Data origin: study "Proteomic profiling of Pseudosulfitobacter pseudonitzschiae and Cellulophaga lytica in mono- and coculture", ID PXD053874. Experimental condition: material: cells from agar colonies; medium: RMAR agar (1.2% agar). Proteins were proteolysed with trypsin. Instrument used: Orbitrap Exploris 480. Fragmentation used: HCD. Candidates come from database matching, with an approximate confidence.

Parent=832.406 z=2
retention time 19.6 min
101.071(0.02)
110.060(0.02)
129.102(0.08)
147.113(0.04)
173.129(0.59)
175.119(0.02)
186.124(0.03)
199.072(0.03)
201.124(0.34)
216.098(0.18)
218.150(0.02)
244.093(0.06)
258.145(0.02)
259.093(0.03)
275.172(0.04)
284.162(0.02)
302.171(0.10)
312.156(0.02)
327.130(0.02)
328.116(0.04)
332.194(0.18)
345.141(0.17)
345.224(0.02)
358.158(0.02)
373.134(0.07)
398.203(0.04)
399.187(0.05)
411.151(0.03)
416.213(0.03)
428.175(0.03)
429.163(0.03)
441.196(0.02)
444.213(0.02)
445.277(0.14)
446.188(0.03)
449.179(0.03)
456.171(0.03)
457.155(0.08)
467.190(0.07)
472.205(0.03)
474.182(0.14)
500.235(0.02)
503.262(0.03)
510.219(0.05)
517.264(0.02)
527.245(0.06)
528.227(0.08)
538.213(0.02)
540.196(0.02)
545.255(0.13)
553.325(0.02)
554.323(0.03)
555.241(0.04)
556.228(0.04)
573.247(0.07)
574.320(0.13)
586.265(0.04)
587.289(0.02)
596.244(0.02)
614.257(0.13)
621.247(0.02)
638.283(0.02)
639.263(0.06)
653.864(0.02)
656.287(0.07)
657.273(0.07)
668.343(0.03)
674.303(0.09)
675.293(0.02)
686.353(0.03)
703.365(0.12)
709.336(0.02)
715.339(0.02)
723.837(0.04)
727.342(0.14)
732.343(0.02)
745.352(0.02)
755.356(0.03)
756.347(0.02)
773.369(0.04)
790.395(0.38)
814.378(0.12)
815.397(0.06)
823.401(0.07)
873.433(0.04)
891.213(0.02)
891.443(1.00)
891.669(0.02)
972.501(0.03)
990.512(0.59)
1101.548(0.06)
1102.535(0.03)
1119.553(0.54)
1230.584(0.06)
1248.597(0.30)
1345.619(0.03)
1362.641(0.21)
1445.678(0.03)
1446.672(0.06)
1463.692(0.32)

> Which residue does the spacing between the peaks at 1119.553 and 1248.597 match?
A difference of 129.044 is observed; it matches glutamate (E), residue mass 129.043.

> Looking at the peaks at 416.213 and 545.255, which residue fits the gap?
Gap of 129.042 observed, consistent with residue mass 129.043 for glutamate (E).

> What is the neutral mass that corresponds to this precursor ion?
Using (m/z − 1.00728) × 2, the mass is 1662.797 Da.

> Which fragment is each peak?
- y_1-H2O, 129.102
- y_1, 147.113
- a_2, 173.129
- b_2, 201.124
- int TN, 216.098
- y_2, 218.150
- int NE, 244.093
- y_3-NH3, 258.145
- int EE, 259.093
- y_3, 275.172
- b_3-H2O, 284.162
- b_3, 302.171
- int TNE-H2O, 327.130
- y_4, 332.194
- int TNE, 345.141
- int NEE, 373.134
- b_4-H2O, 398.203
- b_4-NH3, 399.187
- b_4, 416.213
- int VTNE, 444.213
- y_5, 445.277
- int NEEV, 472.205
- int TNEE, 474.182
- a_5, 517.264
- b_5-H2O, 527.245
- b_5-NH3, 528.227
- b_5, 545.255
- y_6, 574.320
- b_6-H2O, 656.287
- b_6-NH3, 657.273
- b_6, 674.303
- y_7, 703.365
- y_14-NH3++, 723.837
- y_14++, 732.343
- b_7-H2O, 755.356
- b_7-NH3, 756.347
- b_7, 773.369
- y_8, 790.395
- p-H2O++, 823.401
- y_9-H2O, 873.433
- y_9, 891.443
- y_10-H2O, 972.501
- y_10, 990.512
- y_11-H2O, 1101.548
- y_11-NH3, 1102.535
- y_11, 1119.553
- y_12-H2O, 1230.584
- y_12, 1248.597
- y_13-NH3, 1345.619
- y_13, 1362.641
- y_14-H2O, 1445.678
- b_14, 1446.672
- y_14, 1463.692

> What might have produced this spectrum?
1. TVTNEEVTSEELGGAK [0.99]

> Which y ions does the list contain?
y1, y2, y3, y4, y5, y6, y7, y8, y9, y10, y11, y12, y13 and y14.